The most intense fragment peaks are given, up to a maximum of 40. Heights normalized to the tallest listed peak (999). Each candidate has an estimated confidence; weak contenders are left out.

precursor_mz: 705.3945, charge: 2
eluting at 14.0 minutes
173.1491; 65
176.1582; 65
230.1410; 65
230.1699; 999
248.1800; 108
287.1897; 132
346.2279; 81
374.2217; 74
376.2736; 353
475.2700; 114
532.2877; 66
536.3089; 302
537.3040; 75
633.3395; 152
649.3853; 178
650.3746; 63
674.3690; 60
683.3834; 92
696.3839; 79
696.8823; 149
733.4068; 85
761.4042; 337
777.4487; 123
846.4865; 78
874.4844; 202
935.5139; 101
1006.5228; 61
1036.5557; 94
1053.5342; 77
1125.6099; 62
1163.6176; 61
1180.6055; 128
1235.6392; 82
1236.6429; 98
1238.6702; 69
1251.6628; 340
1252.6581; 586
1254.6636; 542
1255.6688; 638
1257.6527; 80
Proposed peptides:
  [+229.1629]-GSTGTQLC[+57.0215]K[+229.1629]	high, 99%
Molecular formula: C53[13C]8H106N14[15N]2O19S | Calculated mass: 1408.7750 Da | Mass error: -0.4 ppm | Bond coverage: 8 of 8 | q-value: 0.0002 | From protein: Interleukin-18-binding protein (IL18BP, O95998) | Species: Homo sapiens | Measured neutral mass: 1408.774 Da
Explained peaks: 230.1699 = cleaved tag; 287.1897 = b(1); 346.2279 = a(2); 374.2217 = b(2); 376.2736 = y(1); 475.2700 = b(3); 532.2877 = b(4); 536.3089 = y(2); 633.3395 = b(5); 649.3853 = y(3); 696.3839 = precursor-H2O++; 696.8823 = precursor-NH3++; 761.4042 = b(6); 777.4487 = y(4); 846.4865 = a(7); 874.4844 = b(7); 935.5139 = y(6); 1036.5557 = y(7)

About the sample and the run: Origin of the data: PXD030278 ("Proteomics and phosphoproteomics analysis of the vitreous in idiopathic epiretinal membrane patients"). The sample derives from Homo sapiens. Digestion enzyme: trypsin. Data were collected with HCD fragmentation on Orbitrap Exploris 480.